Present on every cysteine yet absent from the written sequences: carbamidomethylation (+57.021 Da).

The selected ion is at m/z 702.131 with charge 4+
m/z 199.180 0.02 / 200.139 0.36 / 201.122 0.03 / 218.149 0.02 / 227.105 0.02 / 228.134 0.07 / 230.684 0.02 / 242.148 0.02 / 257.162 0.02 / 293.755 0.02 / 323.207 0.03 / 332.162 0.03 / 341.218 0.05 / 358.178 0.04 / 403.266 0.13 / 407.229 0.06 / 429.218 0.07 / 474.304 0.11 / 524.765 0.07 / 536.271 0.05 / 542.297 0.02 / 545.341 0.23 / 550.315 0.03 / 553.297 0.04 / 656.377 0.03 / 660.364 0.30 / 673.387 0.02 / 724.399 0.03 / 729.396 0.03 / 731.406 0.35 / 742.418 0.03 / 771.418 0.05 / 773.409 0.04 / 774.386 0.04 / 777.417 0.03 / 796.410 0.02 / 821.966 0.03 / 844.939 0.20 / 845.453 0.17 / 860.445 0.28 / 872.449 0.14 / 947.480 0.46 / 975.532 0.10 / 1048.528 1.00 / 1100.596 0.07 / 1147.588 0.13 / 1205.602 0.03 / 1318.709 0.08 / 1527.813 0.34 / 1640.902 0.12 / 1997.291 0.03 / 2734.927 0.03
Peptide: QVLTEYGVKVPPYALVTSEADAAGKAK (99%)
Intensity explained: 83%; Backbone bonds with an ion: 16 of 26; From protein: CoA-binding protein (NVIE_003120, A0A060HMT2); Taxon: Nitrososphaera viennensis; Measured neutral mass: 2804.495 Da; Order taken from the database: Q1-V2, T4-V10, Y13-A14, G24-K25, A26-K27
Ion assignments:
200.14 a2
201.12 y2-NH3
218.15 y2
228.13 b2
257.16 AGK internal
323.21 b3-H2O
332.16 PYA internal
341.22 b3
358.18 PPY internal
403.27 y4
474.30 y5
524.77 y11^2
542.30 PPYAL internal
545.34 y6
550.32 b10-H2O^2
553.30 b5-H2O
656.38 b12^2
660.36 y7
729.40 b13-NH3^2
731.41 y8
773.41 b14^2
796.41 y16^2
844.94 y17^2
860.45 y9
872.45 b8-H2O
947.48 y10
1048.53 y11
1100.60 b10-NH3
1147.59 y12
1527.81 b14-H2O
1640.90 b15-H2O

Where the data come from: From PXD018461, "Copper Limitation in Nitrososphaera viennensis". Organism: Nitrososphaera viennensis EN76. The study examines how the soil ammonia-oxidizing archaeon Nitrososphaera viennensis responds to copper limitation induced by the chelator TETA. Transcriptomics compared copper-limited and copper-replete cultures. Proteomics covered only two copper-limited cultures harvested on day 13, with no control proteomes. Sample conditions: strain: EN76; material: cells; treatment: copper limitation (TETA chelator); time: 13 days; extract: TRIzol protein extract. Digestion enzyme: trypsin. Spectra from Q Exactive Plus. These are deconvoluted peaks, so an ion of higher charge, the precursor included, can appear at its 1+ m/z.